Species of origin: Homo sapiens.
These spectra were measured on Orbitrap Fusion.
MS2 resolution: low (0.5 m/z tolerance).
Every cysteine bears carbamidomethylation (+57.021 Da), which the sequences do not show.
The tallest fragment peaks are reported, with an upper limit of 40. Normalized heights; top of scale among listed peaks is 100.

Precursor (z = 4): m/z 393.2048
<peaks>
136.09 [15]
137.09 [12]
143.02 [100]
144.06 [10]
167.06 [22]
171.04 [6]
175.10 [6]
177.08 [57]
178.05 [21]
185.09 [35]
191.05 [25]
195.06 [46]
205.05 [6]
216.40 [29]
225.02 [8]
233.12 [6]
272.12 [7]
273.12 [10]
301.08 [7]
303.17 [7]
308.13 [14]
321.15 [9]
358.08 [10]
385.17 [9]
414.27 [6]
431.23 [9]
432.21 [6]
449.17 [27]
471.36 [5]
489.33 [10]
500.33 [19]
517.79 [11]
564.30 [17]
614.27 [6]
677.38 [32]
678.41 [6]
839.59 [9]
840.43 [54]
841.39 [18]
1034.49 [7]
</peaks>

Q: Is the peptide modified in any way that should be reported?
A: Yes, it bears a heavy SILAC label on K12 and a heavy SILAC label on R13.

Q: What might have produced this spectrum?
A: SMGFIGHYLDQK[Label:13C(6)15N(2)]R[Label:13C(6)15N(4)], probability 99%

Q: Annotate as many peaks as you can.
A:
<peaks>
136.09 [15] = Y immonium
137.09 [12] = unknown
143.02 [100] = unknown
144.06 [10] = unknown
167.06 [22] = y1-H2O
171.04 [6] = unknown
175.10 [6] = unknown
177.08 [57] = unknown
178.05 [21] = unknown
185.09 [35] = y1
191.05 [25] = a2
195.06 [46] = unknown
205.05 [6] = unknown
216.40 [29] = unknown
225.02 [8] = y3^2
233.12 [6] = unknown
272.12 [7] = unknown
273.12 [10] = unknown
301.08 [7] = unknown
303.17 [7] = y2-H2O
308.13 [14] = unknown
321.15 [9] = y2
358.08 [10] = unknown
385.17 [9] = unknown
414.27 [6] = unknown
431.23 [9] = y3-H2O
432.21 [6] = unknown
449.17 [27] = y3
471.36 [5] = unknown
489.33 [10] = y7^2
500.33 [19] = unknown
517.79 [11] = y8^2
564.30 [17] = y4
614.27 [6] = unknown
677.38 [32] = y5
678.41 [6] = y5 13C
839.59 [9] = unknown
840.43 [54] = y6
841.39 [18] = y6 13C
1034.49 [7] = y8
</peaks>

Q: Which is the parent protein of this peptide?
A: ATP-citrate synthase (ACLY, P53396), residues 1066 to 1078.